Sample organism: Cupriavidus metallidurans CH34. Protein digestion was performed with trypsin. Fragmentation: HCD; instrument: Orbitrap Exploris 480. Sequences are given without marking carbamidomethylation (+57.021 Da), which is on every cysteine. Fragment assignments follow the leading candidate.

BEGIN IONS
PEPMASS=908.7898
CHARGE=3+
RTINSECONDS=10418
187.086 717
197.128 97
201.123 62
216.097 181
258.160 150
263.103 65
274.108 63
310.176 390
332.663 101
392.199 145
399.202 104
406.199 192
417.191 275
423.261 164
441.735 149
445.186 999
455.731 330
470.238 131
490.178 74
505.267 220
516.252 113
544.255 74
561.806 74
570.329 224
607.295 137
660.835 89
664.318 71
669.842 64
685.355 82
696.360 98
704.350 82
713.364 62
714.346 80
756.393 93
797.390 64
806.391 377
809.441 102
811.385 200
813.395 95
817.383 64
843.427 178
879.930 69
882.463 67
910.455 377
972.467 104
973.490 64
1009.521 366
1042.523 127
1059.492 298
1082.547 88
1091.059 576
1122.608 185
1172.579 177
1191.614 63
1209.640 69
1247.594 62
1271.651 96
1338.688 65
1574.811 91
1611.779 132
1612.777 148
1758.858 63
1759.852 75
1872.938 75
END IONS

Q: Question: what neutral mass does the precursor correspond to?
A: Result 2723.348 Da; calc: (m/z − 1.00728) × 3.

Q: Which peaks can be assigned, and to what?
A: y2 +YK (310.18), y3 +L (423.26), y4 +F (570.33), y5 +D (685.36), y6 +A (756.39), y7 +S (843.43), y8 +E (972.47), y9 +S (1059.49), y10 +L (1172.58), y11 +V (1271.65), y14 +GFV (1574.81), y19++ (1042.52), y20++ +P (1091.06), b3 +(pyro)-QFW (445.19), b4 +V (544.26), y20-NH3++ (1082.55), a3 (417.19), internal-PPGF (399.20), internal-PPGFA (470.24), internal-PPGFAH (607.30)

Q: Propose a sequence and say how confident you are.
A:
1) (pyro)-QFWVPPGFAHGFVVLSESADFLYK (0.99)

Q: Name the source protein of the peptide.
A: dTDP-4-dehydrorhamnose 3,5-epimerase (rfbC, Q1LJS1), residues 111 to 134.